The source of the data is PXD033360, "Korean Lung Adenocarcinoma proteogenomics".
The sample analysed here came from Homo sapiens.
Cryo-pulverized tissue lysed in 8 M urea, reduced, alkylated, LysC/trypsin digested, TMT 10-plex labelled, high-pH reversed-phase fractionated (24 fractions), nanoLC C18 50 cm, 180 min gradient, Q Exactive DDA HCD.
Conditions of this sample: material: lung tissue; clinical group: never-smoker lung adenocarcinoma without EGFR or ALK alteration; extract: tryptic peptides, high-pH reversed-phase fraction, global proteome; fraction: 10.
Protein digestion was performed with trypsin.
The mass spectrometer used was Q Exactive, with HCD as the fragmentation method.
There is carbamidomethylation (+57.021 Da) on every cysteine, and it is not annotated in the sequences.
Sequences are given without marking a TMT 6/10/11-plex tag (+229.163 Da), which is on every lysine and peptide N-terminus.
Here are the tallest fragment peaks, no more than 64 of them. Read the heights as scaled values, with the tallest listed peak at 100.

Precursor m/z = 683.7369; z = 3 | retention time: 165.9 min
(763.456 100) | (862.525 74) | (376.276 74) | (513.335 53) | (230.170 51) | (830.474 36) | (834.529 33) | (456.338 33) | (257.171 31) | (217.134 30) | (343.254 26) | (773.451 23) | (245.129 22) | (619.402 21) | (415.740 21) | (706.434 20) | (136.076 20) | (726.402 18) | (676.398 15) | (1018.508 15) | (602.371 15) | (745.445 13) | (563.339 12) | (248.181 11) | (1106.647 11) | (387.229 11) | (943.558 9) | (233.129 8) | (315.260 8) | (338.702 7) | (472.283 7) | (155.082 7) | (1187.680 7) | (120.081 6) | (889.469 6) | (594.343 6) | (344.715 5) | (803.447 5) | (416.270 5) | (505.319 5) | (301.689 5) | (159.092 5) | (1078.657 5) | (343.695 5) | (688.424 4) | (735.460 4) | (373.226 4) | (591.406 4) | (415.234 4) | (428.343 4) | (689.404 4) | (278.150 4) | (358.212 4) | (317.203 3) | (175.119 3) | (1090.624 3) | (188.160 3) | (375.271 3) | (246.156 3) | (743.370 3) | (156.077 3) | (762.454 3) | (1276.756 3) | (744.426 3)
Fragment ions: [(376.28, "y1 +K"), (513.34, "y2 +H"), (257.17, "y2²⁺"), (676.40, "y3 +Y"), (338.70, "y3²⁺"), (773.45, "y4 +P"), (387.23, "y4²⁺"), (830.47, "y5 +G"), (415.74, "y5²⁺"), (943.56, "y6 +L"), (472.28, "y6²⁺"), (1090.62, "y7 +F"), (1187.68, "y8 +P"), (594.34, "y8²⁺"), (343.25, "b1 +L"), (456.34, "b2 +L"), (619.40, "b3 +Y"), (706.43, "b4 +S"), (763.46, "b5 +G"), (862.53, "b6 +V"), (1106.65, "b8 +PF"), (1276.76, "b10 +LG"), (688.42, "b4-H2O"), (745.45, "b5-H2O"), (315.26, "a1"), (428.34, "a2"), (591.41, "a3"), (735.46, "a5"), (834.53, "a6"), (1078.66, "a8"), (155.08, "GP internal"), (217.13, "PF-CO internal"), (245.13, "PF internal"), (358.21, "PFL internal"), (415.23, "PFLG internal"), (120.08, "imm F"), (136.08, "imm Y"), (230.17, "cleaved tag")]
Matches:
1. LLYSGVPFLGPYHK [0.99]
Formula: C95[13C]8H155N19[15N]2O22
Error: +1.2 ppm
Explained intensity: 83%
Cleavages seen: 13 of 13
From protein: Suppressor of tumorigenicity 14 protein (ST14, Q9Y5Y6)
Position in protein: 126-139
Order not fixed by the main ion series: none